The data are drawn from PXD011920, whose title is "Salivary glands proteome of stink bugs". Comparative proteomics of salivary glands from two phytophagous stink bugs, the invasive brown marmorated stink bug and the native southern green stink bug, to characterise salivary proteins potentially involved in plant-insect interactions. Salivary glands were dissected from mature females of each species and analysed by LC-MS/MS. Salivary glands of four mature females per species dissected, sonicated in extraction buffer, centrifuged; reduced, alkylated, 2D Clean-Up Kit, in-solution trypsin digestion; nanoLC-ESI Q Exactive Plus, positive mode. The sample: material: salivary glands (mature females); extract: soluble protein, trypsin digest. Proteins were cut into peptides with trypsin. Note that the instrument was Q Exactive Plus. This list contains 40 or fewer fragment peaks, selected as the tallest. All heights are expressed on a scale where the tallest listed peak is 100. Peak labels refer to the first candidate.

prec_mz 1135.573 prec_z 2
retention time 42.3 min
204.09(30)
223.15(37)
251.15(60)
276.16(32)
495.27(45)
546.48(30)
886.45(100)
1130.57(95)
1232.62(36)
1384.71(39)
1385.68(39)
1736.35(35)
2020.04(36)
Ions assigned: 276.16 = y2, 886.45 = y8, 1130.57 = y10, 251.15 = b2, 495.27 = b4, 223.15 = a2
Rank 1: HIMIATGSEVTPFPGIEVDEK, probability 90%
Molecular formula: C101H160N24O33S
Intensity explained: 60%
Cleavages seen: 5 of 20
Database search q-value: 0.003
Precursor neutral mass: 2269.131 Da
Stretches of unproven order: H1-I2, M3-I4, A5-T11, P12-F13, P14-D19, E20-K21